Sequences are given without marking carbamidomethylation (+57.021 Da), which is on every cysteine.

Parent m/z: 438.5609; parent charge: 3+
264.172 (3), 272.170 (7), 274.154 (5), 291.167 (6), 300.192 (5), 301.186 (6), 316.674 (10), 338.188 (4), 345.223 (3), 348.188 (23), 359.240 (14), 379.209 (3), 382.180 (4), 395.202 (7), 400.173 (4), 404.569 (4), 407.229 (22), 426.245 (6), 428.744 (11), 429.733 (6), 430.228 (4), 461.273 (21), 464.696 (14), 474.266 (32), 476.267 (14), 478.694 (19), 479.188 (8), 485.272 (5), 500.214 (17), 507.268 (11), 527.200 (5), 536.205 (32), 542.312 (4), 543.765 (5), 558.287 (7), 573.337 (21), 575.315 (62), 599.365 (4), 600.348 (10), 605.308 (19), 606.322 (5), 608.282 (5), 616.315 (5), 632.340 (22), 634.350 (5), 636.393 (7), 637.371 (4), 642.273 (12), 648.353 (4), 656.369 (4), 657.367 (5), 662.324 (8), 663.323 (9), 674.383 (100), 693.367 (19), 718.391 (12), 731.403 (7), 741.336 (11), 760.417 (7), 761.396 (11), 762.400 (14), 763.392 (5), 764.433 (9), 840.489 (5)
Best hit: DDDKPAVVDLAR
Confidence: 90%
Mods: none
Molecular formula: C55H92N16O21
Monoisotopic mass: 1312.6623 Da
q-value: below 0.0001
Protein's organism: Myxococcus xanthus
Precursor neutral mass: 1312.661 Da
Order not fixed by the main ion series: D3-K4, P5-A6, L10-R12
What each peak is: 359.24 -> y3, 474.27 -> y4, 573.34 -> y5, 840.49 -> y8, 542.31 -> y10++, 642.27 -> b6, 741.34 -> b7

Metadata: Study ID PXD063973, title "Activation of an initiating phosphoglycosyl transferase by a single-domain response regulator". The sample is from Myxococcus xanthus DK 1622. Sample details: strain: DK1622 background; material: cells. Protease used: trypsin. Setup: Orbitrap Exploris 480, HCD.